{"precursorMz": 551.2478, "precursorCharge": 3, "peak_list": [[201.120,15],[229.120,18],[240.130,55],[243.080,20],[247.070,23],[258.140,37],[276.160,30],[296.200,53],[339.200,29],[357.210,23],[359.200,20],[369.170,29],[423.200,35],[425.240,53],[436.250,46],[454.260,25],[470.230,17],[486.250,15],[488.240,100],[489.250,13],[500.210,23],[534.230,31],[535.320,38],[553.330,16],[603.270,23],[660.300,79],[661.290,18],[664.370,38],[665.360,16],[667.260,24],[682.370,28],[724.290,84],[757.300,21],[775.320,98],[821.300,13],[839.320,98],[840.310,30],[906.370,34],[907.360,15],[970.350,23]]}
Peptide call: EKPVVEMDGDEM(+15.99)TR, 99%
Monoisotopic mass: 1650.7229 Da
Error: -0.8 ppm
Share of listed intensity explained: 57%
Cleavages seen: 9 of 13
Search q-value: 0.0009
Measured neutral mass: 1650.722 Da
Peptide ends: one end was not made by the enzyme
Fragment annotation: b2-H2O 240.130, internal MD 247.070, b2 258.140, y2 276.160, y3-CH4SO 359.200, y3 423.200, b4-H2O 436.250, b4 454.260, y4-CH4SO 488.240, y4-H2O 534.230, b5-H2O 535.320, b5 553.330, y5-CH4SO 603.270, b6-H2O 664.370, b6-NH3 665.360, y5 667.260, b6 682.370, y6 724.290, y7-H2O 821.300, y7 839.320, y8 970.350

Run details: organism=Rattus norvegicus. Cleavage enzyme: trypsin. The instrument in this experiment was Q Exactive HF-X.